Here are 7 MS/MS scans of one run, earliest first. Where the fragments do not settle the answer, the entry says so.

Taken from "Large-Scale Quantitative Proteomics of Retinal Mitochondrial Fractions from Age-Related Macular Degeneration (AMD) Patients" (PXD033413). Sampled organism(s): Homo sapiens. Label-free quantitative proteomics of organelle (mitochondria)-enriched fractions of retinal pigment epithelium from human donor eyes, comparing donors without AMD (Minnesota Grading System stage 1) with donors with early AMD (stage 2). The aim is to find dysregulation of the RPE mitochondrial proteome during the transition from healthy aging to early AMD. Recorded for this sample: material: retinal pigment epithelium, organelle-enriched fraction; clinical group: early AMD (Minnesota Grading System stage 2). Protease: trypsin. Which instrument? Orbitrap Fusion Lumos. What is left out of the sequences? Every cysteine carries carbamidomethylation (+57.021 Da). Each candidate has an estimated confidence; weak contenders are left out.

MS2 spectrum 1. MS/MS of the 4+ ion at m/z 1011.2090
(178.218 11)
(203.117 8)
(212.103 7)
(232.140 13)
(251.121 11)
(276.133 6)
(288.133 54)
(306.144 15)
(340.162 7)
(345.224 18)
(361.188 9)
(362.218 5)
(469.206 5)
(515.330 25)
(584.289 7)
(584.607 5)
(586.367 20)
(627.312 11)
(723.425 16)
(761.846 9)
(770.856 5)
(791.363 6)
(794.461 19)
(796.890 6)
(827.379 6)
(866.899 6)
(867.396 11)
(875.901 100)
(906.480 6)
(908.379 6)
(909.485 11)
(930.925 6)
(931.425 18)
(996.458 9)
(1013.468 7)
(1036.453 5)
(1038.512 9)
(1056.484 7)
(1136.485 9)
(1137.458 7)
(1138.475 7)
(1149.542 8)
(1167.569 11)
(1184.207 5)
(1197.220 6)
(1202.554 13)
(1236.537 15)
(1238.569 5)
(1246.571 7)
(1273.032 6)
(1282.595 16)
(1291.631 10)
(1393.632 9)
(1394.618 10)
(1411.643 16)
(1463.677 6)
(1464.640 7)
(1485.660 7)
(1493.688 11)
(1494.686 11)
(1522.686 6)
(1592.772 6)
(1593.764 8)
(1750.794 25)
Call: ASFMGSTFNISLNKEEMEFQPNQEDEEDAHAGIIGR (0.99)
PTMs: none
Calculated mass: 4040.8157 Da
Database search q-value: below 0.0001
Assigned peaks:
(178.218 11) [?]
(203.117 8) [?]
(212.103 7) [PN internal]
(232.140 13) [y2]
(251.121 11) [?]
(276.133 6) [FQ internal]
(288.133 54) [b3-H2O]
(306.144 15) [b3]
(340.162 7) [QPN internal]
(345.224 18) [y3]
(361.188 9) [?]
(362.218 5) [y7^2+]
(469.206 5) [PNQE internal]
(515.330 25) [y5]
(584.289 7) [y11^2+]
(584.607 5) [?]
(586.367 20) [y6]
(627.312 11) [?]
(723.425 16) [y7]
(761.846 9) [y14-NH3^2+]
(770.856 5) [?]
(791.363 6) [?]
(794.461 19) [y8]
(796.890 6) [?]
(827.379 6) [y15^2+]
(866.899 6) [y16-H2O^2+]
(867.396 11) [y16-NH3^2+]
(875.901 100) [y16^2+]
(906.480 6) [?]
(908.379 6) [?]
(909.485 11) [y9]
(930.925 6) [y17-H2O^2+]
(931.425 18) [y17-NH3^2+]
(996.458 9) [?]
(1013.468 7) [y18^2+]
(1036.453 5) [?]
(1038.512 9) [?]
(1056.484 7) [b10]
(1136.485 9) [?]
(1137.458 7) [?]
(1138.475 7) [?]
(1149.542 8) [?]
(1167.569 11) [y11]
(1184.207 5) [?]
(1197.220 6) [?]
(1202.554 13) [y32^3+]
(1236.537 15) [?]
(1238.569 5) [b12-H2O]
(1246.571 7) [?]
(1273.032 6) [?]
(1282.595 16) [y12]
(1291.631 10) [?]
(1393.632 9) [y24^2+]
(1394.618 10) [y13-NH3]
(1411.643 16) [y13]
(1463.677 6) [?]
(1464.640 7) [?]
(1485.660 7) [?]
(1493.688 11) [y26^2+]
(1494.686 11) [?]
(1522.686 6) [y14-NH3]
(1592.772 6) [?]
(1593.764 8) [?]
(1750.794 25) [y16]

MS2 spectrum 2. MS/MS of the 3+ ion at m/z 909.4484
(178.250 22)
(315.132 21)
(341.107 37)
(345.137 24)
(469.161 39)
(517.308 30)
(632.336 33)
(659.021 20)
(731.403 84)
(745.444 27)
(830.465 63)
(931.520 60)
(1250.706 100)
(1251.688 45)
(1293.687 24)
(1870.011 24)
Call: YGISNIDTTIEGTSDDLTVVDAASLR (0.60)
Assigned peaks:
(178.250 22) [?]
(315.132 21) [?]
(341.107 37) [?]
(345.137 24) [DAAS internal]
(469.161 39) [?]
(517.308 30) [y5]
(632.336 33) [y6]
(659.021 20) [?]
(731.403 84) [y7]
(745.444 27) [?]
(830.465 63) [y8]
(931.520 60) [y9]
(1250.706 100) [?]
(1251.688 45) [?]
(1293.687 24) [?]
(1870.011 24) [?]

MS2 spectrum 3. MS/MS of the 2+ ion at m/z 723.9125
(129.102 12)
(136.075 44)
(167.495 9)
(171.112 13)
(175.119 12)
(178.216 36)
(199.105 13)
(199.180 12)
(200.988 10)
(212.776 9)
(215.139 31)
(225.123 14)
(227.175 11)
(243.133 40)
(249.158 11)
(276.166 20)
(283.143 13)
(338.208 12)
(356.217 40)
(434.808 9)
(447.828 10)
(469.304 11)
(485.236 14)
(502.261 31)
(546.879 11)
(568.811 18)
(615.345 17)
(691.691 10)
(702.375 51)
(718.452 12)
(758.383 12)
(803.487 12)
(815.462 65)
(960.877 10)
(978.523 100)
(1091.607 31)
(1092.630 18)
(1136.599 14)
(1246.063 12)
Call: ELLLYLSLPETR (0.99)
PTMs: none
Calculated mass: 1445.8130 Da
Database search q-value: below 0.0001
Assigned peaks:
(129.102 12) [?]
(136.075 44) [imm. Y]
(167.495 9) [?]
(171.112 13) [?]
(175.119 12) [y1]
(178.216 36) [?]
(199.105 13) [?]
(199.180 12) [LL-CO internal]
(200.988 10) [?]
(212.776 9) [?]
(215.139 31) [a2]
(225.123 14) [b2-H2O]
(227.175 11) [LL internal]
(243.133 40) [b2]
(249.158 11) [?]
(276.166 20) [y2]
(283.143 13) [?]
(338.208 12) [b3-H2O]
(356.217 40) [b3]
(434.808 9) [?]
(447.828 10) [?]
(469.304 11) [b4]
(485.236 14) [y4-NH3]
(502.261 31) [y4]
(546.879 11) [?]
(568.811 18) [?]
(615.345 17) [y5]
(691.691 10) [?]
(702.375 51) [y6]
(718.452 12) [?]
(758.383 12) [?]
(803.487 12) [?]
(815.462 65) [y7]
(960.877 10) [?]
(978.523 100) [y8]
(1091.607 31) [y9]
(1092.630 18) [?]
(1136.599 14) [?]
(1246.063 12) [?]

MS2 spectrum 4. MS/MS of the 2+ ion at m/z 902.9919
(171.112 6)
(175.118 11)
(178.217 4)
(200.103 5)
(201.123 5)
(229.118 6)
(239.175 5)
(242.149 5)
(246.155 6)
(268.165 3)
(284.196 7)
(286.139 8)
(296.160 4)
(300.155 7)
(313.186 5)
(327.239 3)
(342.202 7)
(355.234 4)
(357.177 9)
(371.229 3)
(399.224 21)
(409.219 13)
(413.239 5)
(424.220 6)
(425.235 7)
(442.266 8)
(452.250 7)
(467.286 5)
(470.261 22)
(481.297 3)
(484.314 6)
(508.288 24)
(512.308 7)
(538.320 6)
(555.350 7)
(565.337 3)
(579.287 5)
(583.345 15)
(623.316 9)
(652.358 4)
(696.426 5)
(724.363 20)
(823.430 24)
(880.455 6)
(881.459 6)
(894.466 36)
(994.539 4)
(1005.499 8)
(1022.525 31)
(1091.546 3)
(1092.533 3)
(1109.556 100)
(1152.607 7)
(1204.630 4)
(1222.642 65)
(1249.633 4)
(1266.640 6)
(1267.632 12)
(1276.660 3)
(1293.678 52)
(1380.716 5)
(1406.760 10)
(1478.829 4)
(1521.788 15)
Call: GLIDLALSQAVTDVYAR (0.99)
PTMs: none
Calculated mass: 1803.9731 Da
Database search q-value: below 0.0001
Assigned peaks:
(171.112 6) [b2]
(175.118 11) [y1]
(178.217 4) [?]
(200.103 5) [QA internal]
(201.123 5) [LS internal]
(229.118 6) [ID internal]
(239.175 5) [?]
(242.149 5) [?]
(246.155 6) [y2]
(268.165 3) [?]
(284.196 7) [b3]
(286.139 8) [?]
(296.160 4) [?]
(300.155 7) [DLA internal]
(313.186 5) [?]
(327.239 3) [?]
(342.202 7) [LID internal]
(355.234 4) [?]
(357.177 9) [?]
(371.229 3) [a4]
(399.224 21) [b4]
(409.219 13) [y3]
(413.239 5) [IDLA internal]
(424.220 6) [?]
(425.235 7) [?]
(442.266 8) [?]
(452.250 7) [?]
(467.286 5) [?]
(470.261 22) [?]
(481.297 3) [?]
(484.314 6) [a5]
(508.288 24) [y4]
(512.308 7) [b5]
(538.320 6) [?]
(555.350 7) [a6]
(565.337 3) [b6-H2O]
(579.287 5) [?]
(583.345 15) [b6]
(623.316 9) [y5]
(652.358 4) [?]
(696.426 5) [b7]
(724.363 20) [y6]
(823.430 24) [y7]
(880.455 6) [?]
(881.459 6) [?]
(894.466 36) [y8]
(994.539 4) [?]
(1005.499 8) [y9-NH3]
(1022.525 31) [y9]
(1091.546 3) [y10-H2O]
(1092.533 3) [y10-NH3]
(1109.556 100) [y10]
(1152.607 7) [?]
(1204.630 4) [y11-H2O]
(1222.642 65) [y11]
(1249.633 4) [?]
(1266.640 6) [?]
(1267.632 12) [?]
(1276.660 3) [y12-NH3]
(1293.678 52) [y12]
(1380.716 5) [?]
(1406.760 10) [y13]
(1478.829 4) [?]
(1521.788 15) [y14]

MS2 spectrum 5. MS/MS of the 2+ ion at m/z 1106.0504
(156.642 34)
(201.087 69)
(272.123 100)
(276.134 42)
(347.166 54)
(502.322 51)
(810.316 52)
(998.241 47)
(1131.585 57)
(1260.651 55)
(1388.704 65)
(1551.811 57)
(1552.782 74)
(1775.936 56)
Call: AEAFQLYQEAAQLDMLLEK (0.90)
PTMs: none
Calculated mass: 2210.0929 Da
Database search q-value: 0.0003
Assigned peaks:
(156.642 34) [?]
(201.087 69) [b2]
(272.123 100) [b3]
(276.134 42) [FQ internal]
(347.166 54) [?]
(502.322 51) [y4]
(810.316 52) [?]
(998.241 47) [?]
(1131.585 57) [?]
(1260.651 55) [y11]
(1388.704 65) [y12]
(1551.811 57) [?]
(1552.782 74) [?]
(1775.936 56) [?]

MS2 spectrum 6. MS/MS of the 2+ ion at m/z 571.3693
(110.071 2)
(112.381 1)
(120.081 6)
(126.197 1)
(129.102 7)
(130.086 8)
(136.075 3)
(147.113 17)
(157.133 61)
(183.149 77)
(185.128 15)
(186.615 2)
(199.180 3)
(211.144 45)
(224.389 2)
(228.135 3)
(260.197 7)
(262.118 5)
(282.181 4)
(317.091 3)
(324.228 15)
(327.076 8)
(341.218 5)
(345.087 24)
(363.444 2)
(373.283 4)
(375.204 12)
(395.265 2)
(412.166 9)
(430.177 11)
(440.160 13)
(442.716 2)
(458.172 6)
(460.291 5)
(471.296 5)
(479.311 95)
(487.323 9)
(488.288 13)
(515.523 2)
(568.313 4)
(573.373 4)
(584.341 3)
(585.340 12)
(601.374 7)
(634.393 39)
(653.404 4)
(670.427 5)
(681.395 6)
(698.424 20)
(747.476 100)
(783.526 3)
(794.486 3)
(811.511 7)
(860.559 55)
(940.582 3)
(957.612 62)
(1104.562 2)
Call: ALPLLFNLIK (0.99)
PTMs: none
Calculated mass: 1140.7271 Da
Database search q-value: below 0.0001
Assigned peaks:
(110.071 2) [?]
(112.381 1) [?]
(120.081 6) [imm. F]
(126.197 1) [?]
(129.102 7) [y1-H2O]
(130.086 8) [y1-NH3]
(136.075 3) [?]
(147.113 17) [y1]
(157.133 61) [a2]
(183.149 77) [LP-CO internal]
(185.128 15) [b2]
(186.615 2) [?]
(199.180 3) [?]
(211.144 45) [LP internal]
(224.389 2) [?]
(228.135 3) [NL internal]
(260.197 7) [y2]
(262.118 5) [FN internal]
(282.181 4) [b3]
(317.091 3) [?]
(324.228 15) [LPL internal]
(327.076 8) [?]
(341.218 5) [NLI internal]
(345.087 24) [?]
(363.444 2) [?]
(373.283 4) [y3]
(375.204 12) [LFN internal]
(395.265 2) [b4]
(412.166 9) [?]
(430.177 11) [?]
(440.160 13) [?]
(442.716 2) [?]
(458.172 6) [?]
(460.291 5) [?]
(471.296 5) [PLLF internal]
(479.311 95) [y8^2+]
(487.323 9) [y4]
(488.288 13) [LLFN internal]
(515.523 2) [?]
(568.313 4) [?]
(573.373 4) [?]
(584.341 3) [?]
(585.340 12) [PLLFN internal]
(601.374 7) [?]
(634.393 39) [y5]
(653.404 4) [?]
(670.427 5) [?]
(681.395 6) [?]
(698.424 20) [PLLFNL internal]
(747.476 100) [y6]
(783.526 3) [?]
(794.486 3) [?]
(811.511 7) [?]
(860.559 55) [y7]
(940.582 3) [y8-NH3]
(957.612 62) [y8]
(1104.562 2) [?]

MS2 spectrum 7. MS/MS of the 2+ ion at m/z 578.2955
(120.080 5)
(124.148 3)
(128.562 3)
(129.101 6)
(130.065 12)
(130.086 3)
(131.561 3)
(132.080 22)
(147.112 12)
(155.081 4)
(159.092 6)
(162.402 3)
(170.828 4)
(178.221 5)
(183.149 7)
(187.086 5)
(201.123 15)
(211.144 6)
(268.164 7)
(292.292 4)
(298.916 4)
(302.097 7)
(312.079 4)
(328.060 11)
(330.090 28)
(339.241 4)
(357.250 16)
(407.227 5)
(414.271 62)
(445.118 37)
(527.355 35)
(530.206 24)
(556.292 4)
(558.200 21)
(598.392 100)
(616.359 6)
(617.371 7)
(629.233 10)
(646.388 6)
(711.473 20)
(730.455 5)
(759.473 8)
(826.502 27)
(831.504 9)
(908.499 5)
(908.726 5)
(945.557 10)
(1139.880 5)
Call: FCSYIQPLK (0.85)
PTMs: only the fixed ones
Calculated mass: 1154.5794 Da
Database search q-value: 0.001
Assigned peaks:
(120.080 5) [imm. F]
(124.148 3) [?]
(128.562 3) [?]
(129.101 6) [y1-H2O]
(130.065 12) [?]
(130.086 3) [y1-NH3]
(131.561 3) [?]
(132.080 22) [?]
(147.112 12) [y1]
(155.081 4) [?]
(159.092 6) [?]
(162.402 3) [?]
(170.828 4) [?]
(178.221 5) [?]
(183.149 7) [?]
(187.086 5) [?]
(201.123 15) [?]
(211.144 6) [?]
(268.164 7) [?]
(292.292 4) [?]
(298.916 4) [?]
(302.097 7) [?]
(312.079 4) [?]
(328.060 11) [?]
(330.090 28) [?]
(339.241 4) [y3-H2O]
(357.250 16) [y3]
(407.227 5) [?]
(414.271 62) [?]
(445.118 37) [?]
(527.355 35) [?]
(530.206 24) [a4]
(556.292 4) [?]
(558.200 21) [b4]
(598.392 100) [y5]
(616.359 6) [?]
(617.371 7) [?]
(629.233 10) [?]
(646.388 6) [?]
(711.473 20) [?]
(730.455 5) [?]
(759.473 8) [?]
(826.502 27) [?]
(831.504 9) [?]
(908.499 5) [?]
(908.726 5) [?]
(945.557 10) [?]
(1139.880 5) [?]